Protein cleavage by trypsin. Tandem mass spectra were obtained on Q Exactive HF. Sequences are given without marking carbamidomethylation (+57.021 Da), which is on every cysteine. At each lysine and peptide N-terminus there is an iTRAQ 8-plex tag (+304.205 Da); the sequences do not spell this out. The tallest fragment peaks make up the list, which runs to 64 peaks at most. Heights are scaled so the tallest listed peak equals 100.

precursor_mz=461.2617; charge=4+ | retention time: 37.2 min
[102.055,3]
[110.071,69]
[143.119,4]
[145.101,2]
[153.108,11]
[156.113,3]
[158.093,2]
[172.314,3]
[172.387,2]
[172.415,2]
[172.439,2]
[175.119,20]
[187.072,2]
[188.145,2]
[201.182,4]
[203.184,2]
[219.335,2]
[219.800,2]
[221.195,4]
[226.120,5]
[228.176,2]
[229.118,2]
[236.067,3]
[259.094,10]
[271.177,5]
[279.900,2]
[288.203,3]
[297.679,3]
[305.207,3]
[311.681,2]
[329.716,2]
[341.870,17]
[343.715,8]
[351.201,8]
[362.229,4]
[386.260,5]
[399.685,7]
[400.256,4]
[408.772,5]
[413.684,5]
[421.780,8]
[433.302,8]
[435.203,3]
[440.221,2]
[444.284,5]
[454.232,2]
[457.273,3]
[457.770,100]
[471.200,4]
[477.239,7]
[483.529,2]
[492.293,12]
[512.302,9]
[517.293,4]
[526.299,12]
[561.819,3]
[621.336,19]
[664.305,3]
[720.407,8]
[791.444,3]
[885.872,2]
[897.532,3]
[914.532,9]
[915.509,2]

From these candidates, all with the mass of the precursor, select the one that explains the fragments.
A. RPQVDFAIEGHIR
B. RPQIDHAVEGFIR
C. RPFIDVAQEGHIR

(B)
The matched b and y ions number 3 for A, 13 for B and 2 for C.

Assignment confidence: 99%
Assigned peaks:
* 457.77 = b5^2+
* 110.07 = Imm-H
* 175.12 = y1
* 621.34 = y5
* 492.29 = y4
* 526.30 = b6^2+
* 914.53 = b5
* 351.20 = b6^3+
* 343.72 = b3^2+
* 720.41 = y6
* 226.12 = PQ internal
* 271.18 = y2-NH3
* 517.29 = b6-H2O^2+
* 400.26 = b4^2+
* 561.82 = b7^2+
* 102.06 = Imm-E
* 791.44 = y7
* 288.20 = y2
* 187.07 = EG internal
* 229.12 = ID internal
* 158.09 = y1-NH3
* 454.23 = PQID internal